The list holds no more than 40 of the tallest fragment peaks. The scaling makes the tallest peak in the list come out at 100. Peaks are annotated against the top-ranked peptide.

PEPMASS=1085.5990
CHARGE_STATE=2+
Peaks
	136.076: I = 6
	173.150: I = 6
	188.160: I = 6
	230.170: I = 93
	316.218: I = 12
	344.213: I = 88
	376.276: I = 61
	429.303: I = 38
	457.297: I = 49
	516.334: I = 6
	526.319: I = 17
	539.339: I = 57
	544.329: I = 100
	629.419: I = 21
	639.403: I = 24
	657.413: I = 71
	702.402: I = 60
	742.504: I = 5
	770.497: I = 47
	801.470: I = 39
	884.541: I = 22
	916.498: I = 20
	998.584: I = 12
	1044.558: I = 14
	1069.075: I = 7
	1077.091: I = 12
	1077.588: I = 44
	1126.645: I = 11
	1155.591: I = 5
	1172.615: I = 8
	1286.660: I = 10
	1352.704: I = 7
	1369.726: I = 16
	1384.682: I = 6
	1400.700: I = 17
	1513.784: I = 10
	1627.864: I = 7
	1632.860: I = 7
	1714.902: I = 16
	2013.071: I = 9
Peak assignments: 376.276 y1 | 539.339 y2 | 702.402 y3 | 801.470 y4 | 916.498 y5 | 1044.558 y6 | 1172.615 y7 | 1286.660 y8 | 1400.700 y9 | 1513.784 y10 | 344.213 b1 | 457.297 b2 | 544.329 b3 | 657.413 b4 | 770.497 b5 | 884.541 b6 | 998.584 b7 | 1126.645 b8 | 1369.726 b10 | 1155.591 y7-NH3 | 526.319 b3-H2O | 639.403 b4-H2O | 1352.704 b10-NH3 | 316.218 a1 | 429.303 a2 | 516.334 a3 | 629.419 a4 | 742.504 a5 | 1077.091 prec-NH3++ | 136.076 imm Y | 230.170 whole tag
Peptide: [TMT6plex]-NISIINNQQDVYYK[TMT6plex]
Probability correct: 0.99
Other possibilities: none
Mods: a TMT 6/10/11-plex tag on the N-terminus and a TMT 6/10/11-plex tag on K14
Chemical formula: C92[13C]8H158N22[15N]2O29
Error: -0.1 ppm
Matched intensity: 90%
Bond coverage: 13 of 13
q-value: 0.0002
Species: Staphylococcus aureus
Stretches of unproven order: none

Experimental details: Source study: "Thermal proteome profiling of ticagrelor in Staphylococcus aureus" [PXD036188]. The sample was taken from Staphylococcus aureus. Proteins were proteolysed with trypsin. The experiment used Q Exactive as its mass spectrometer.